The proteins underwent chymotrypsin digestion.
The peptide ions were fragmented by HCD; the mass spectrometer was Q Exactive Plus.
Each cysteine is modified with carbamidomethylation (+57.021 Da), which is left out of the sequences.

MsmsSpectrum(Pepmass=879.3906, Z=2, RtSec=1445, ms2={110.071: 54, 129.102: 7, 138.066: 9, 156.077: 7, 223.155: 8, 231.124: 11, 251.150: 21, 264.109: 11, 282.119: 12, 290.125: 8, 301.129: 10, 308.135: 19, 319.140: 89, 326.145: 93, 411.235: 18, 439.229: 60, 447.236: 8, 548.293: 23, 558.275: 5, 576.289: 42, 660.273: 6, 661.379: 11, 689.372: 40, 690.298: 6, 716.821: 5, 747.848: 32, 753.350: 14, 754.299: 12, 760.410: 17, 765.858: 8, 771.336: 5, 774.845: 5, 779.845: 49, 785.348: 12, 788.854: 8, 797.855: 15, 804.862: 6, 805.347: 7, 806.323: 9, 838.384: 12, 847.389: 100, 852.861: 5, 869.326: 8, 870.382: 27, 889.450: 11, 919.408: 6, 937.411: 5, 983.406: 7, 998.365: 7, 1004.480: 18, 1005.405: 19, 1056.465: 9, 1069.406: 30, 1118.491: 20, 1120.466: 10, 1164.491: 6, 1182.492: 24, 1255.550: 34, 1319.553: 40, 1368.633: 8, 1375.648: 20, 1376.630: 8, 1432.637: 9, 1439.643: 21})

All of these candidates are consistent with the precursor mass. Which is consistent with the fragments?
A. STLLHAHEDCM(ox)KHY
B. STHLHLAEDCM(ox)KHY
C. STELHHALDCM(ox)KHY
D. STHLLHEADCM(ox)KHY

B, i.e. STHLHLAEDCM(ox)KHY.

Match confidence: 99%
Labelled peaks: 110.071 -> imm H; 223.155 -> internal-HL-CO; 251.150 -> internal-HL; 301.129 -> y2-H2O; 308.135 -> b3-H2O; 319.140 -> y2; 326.145 -> b3; 411.235 -> a4; 439.229 -> b4; 447.236 -> y3; 548.293 -> a5; 558.275 -> b5-H2O; 576.289 -> b5; 660.273 -> y10++; 661.379 -> a6; 689.372 -> b6; 690.298 -> y5-CH4SO; 716.821 -> y11++; 753.350 -> y12-CH4SO++; 754.299 -> y5; 760.410 -> b7; 779.845 -> b13-H2O++; 785.348 -> y12++; 788.854 -> b13++; 847.389 -> parent-CH4SO++; 869.326 -> y6; 870.382 -> parent-H2O++; 889.450 -> b8; 998.365 -> y7; 1004.480 -> b9; 1005.405 -> y8-CH4SO; 1069.406 -> y8; 1118.491 -> y9-CH4SO; 1182.492 -> y9; 1255.550 -> y10-CH4SO; 1319.553 -> y10; 1368.633 -> y11-CH4SO; 1375.648 -> b12-CH4SO; 1432.637 -> y11; 1439.643 -> b12